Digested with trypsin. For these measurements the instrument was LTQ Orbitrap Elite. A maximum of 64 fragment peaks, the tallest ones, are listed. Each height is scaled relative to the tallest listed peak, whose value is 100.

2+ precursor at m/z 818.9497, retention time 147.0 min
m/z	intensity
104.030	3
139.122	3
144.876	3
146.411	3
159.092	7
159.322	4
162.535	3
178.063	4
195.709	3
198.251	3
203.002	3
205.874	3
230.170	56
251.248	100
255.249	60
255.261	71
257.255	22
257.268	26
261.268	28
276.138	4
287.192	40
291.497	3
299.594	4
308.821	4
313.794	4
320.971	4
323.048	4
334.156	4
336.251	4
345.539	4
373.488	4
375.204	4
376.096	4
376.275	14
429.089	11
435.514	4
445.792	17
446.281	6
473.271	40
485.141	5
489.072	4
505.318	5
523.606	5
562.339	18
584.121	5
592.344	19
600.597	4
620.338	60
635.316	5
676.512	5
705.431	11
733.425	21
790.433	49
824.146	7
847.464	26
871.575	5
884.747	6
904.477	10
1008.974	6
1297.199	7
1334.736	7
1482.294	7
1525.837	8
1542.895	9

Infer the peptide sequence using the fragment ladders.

Since the precursor at m/z 818.9497 has charge 2+, its neutral mass is 1635.885 Da.

We read the y series from the C-terminus, starting from water plus a proton (19.018):
y1 376.275: +357.257 = K(+229.16)
y2 505.318: +129.043 = E
y3 562.339: +57.021 = G
y5 790.433: +228.094 = a gap that fits D + L/I, or E + V, or M + P, or N + N (order open)
y6 904.477: +114.044 = N
From the last y ion to the whole peptide (MH+): 732.42 = a gap (residues unknown)

b series, reading in from the N-terminus, initial value a proton (1.007):
b1 287.192: +286.185 = G with the terminal +229.16
b2 473.271: +186.079 = W
b3 620.338: +147.067 = F
b4 733.425: +113.087 = L/I
b5 847.464: +114.039 = N

Combined: (tmt)-GWFLN[228.094]GEK(tmt). These steps give only the mass of each gap. Mass does not tell L from I, so L stands for either.

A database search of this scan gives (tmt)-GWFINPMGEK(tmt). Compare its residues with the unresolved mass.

PM accounts for the 228.094 gap (calc. 228.093).
Total: 1635.885 Da calculated, 1635.885 Da from the precursor.

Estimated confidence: near certain
Interpreted peaks:
m/z 376.275: y1
m/z 505.318: y2
m/z 562.339: y3
m/z 790.433: y5
m/z 904.477: y6
m/z 287.192: b1
m/z 473.271: b2
m/z 620.338: b3
m/z 733.425: b4
m/z 847.464: b5
m/z 592.344: a3
m/z 705.431: a4
m/z 375.204: int(FIN)
m/z 159.092: imm W
m/z 230.170: tag ion